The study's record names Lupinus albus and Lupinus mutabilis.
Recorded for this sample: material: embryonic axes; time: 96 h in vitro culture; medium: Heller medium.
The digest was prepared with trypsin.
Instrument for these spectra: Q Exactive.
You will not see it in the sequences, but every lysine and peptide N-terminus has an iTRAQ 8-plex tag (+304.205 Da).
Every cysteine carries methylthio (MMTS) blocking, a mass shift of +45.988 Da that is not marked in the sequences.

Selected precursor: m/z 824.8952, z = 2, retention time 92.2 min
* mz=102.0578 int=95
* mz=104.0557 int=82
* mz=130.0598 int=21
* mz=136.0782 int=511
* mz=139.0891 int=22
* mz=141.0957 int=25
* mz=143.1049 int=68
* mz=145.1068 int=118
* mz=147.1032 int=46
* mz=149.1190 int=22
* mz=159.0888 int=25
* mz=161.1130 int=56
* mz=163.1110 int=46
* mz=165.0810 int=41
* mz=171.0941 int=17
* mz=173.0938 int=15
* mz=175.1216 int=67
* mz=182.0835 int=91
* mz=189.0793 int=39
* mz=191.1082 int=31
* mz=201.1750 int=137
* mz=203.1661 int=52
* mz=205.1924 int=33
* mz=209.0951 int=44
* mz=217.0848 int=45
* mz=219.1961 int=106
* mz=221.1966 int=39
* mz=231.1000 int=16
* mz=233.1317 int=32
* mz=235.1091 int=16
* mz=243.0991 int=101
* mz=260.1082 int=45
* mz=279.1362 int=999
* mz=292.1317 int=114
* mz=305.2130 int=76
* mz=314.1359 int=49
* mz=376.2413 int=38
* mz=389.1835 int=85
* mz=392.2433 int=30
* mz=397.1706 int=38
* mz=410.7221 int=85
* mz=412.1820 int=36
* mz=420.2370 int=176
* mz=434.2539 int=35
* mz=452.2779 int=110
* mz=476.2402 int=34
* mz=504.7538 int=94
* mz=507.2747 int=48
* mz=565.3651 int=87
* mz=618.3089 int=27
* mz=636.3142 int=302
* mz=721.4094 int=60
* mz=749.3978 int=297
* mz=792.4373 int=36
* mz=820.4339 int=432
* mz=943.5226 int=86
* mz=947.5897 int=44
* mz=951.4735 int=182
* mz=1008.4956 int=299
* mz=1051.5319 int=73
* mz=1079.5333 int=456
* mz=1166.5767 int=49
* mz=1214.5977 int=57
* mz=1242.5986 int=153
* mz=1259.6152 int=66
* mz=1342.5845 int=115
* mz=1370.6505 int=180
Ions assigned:
imm Y: 136.08
y1: 182.08
internal-AY: 235.11
internal-AMG: 260.11
y2: 279.14
internal-YQ: 292.13
intact tag: 305.21
y3-H2O: 389.18
a1: 392.24
b1: 420.24
b2: 507.27
b3-H2O: 618.31
b3: 636.31
b4: 749.40
a5: 792.44
b5: 820.43
b6: 951.47
b7: 1008.50
a8: 1051.53
b8: 1079.53
a9: 1214.60
b9: 1242.60
b10: 1370.65
Proposed peptides:
* DSEIAMGAYQPY 99%
Error: +0.1 ppm
Precursor neutral mass: 1647.776 Da
Specificity: one end was not made by the enzyme